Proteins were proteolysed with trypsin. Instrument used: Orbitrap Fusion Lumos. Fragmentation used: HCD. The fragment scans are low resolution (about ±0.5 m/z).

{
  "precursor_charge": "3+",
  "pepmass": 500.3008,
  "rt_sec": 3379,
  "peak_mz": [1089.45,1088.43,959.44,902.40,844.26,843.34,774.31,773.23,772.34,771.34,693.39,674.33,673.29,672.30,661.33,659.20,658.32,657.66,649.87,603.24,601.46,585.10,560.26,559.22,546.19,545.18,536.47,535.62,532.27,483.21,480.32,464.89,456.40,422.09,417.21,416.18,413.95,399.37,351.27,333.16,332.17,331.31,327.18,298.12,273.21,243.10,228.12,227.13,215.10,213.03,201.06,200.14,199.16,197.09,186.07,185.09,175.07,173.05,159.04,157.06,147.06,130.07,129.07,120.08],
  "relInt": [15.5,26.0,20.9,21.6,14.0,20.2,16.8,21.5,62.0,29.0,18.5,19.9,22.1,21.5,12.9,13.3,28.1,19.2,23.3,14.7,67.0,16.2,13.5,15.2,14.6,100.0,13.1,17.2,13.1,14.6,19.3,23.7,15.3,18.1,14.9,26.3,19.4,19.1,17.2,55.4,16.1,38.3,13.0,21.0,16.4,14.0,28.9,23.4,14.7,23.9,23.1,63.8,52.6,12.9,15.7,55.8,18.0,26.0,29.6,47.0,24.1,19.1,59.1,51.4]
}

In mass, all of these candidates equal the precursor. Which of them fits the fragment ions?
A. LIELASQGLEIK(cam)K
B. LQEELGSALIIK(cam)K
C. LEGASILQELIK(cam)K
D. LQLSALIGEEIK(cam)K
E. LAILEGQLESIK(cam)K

The peptide is LAILEGQLESIK(cam)K (E).

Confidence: good, 85%
Interpreted peaks: y1-H2O+ at 129.07, y1+ at 147.06, a2+ at 157.06, b2+ at 185.09, b3+ at 298.12, y5++ at 331.31, y8++ at 480.32, y4+ at 532.27, y9++ at 545.18, y10++ at 601.46, y11++ at 658.32, y5+ at 661.33, y12++ at 693.39, y7+ at 902.40, y8+ at 959.44, y9+ at 1088.43, y9+ M+1 at 1089.45